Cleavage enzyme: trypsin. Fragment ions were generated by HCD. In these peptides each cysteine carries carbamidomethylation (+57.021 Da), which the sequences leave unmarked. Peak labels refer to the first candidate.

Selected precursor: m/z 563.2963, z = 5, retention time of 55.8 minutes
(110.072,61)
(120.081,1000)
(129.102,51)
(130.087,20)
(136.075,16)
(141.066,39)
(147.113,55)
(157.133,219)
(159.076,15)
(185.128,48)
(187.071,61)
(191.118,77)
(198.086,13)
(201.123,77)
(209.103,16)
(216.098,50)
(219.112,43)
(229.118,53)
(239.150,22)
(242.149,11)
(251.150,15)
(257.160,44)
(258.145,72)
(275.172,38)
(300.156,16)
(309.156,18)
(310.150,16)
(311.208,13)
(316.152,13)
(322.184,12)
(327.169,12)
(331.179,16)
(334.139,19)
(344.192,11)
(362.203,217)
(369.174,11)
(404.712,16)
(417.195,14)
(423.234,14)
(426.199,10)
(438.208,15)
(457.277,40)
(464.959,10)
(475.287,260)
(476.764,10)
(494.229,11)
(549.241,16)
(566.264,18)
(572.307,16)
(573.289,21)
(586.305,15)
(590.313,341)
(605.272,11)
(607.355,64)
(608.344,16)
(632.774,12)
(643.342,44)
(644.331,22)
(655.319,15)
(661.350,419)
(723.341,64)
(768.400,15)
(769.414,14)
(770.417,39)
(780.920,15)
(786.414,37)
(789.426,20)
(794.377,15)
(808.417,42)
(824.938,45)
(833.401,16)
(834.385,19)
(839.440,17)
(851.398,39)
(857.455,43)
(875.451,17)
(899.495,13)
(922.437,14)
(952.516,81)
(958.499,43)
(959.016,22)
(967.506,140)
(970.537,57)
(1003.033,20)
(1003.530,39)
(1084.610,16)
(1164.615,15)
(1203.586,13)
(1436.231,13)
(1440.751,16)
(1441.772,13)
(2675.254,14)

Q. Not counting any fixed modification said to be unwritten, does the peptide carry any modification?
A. No modification to report.

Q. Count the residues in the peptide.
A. Peptide length = 26 residues.

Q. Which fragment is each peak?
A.
* 147.113 = y1 +K
* 275.172 = y2 +Q
* 362.203 = y3 +S
* 475.287 = y4 +L
* 590.313 = y5 +D
* 661.350 = y6 +A
* 331.179 = y6++
* 808.417 = y7 +F
* 404.712 = y7++
* 185.128 = b2 +AL
* 607.355 = b6
* 770.417 = b7 +Y
* 857.455 = b8 +S
* 970.537 = b9 +L
* 789.426 = b14++
* 824.938 = b15++ +A
* 967.506 = b18++ +LGD
* 1003.033 = b19++ +A
* 129.102 = y1-H2O
* 130.087 = y1-NH3
* 257.160 = y2-H2O
* 258.145 = y2-NH3
* 344.192 = y3-H2O
* 457.277 = y4-H2O
* 572.307 = y5-H2O
* 573.289 = y5-NH3
* 643.342 = y6-H2O
* 644.331 = y6-NH3
* 839.440 = b8-H2O
* 952.516 = b9-H2O
* 476.764 = b9-H2O++
* 780.920 = b14-NH3++
* 958.499 = b18-H2O++
* 157.133 = a2
* 159.076 = int(DA-CO)
* 187.071 = int(DA)
* 191.118 = int(AF-CO)
* 198.086 = int(SQ-H2O)
* 201.123 = int(SL)
* 209.103 = int(AH)
* 216.098 = int(SQ)
* 219.112 = int(AF)
* 229.118 = int(DL)
* 242.149 = int(LQ)
* 251.150 = int(HL)
* 300.156 = int(ADL)
* 310.150 = int(TAH)
* 316.152 = int(DLS)
* 322.184 = int(AHL)
* 334.139 = int(DAF)
* 423.234 = int(LTAH)
* 438.208 = int(TQHA)
* 110.072 = immonium H
* 120.081 = immonium F
* 136.075 = immonium Y
* 1003.530 = b19++ iso1

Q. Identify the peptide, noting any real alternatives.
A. {"ALTAHLYSLLQTQHALGDAFADLSQK": "firm, 99%"}

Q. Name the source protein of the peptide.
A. Arfaptin-2 (ARFIP2, P53365), residues 149 to 174.

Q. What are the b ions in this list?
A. b2, b6, b7, b8, b9, b14, b15, b18 and b19.

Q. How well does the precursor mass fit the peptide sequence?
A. Compared with the calculated m/z (563.2984), the error amounts to -3.7 ppm.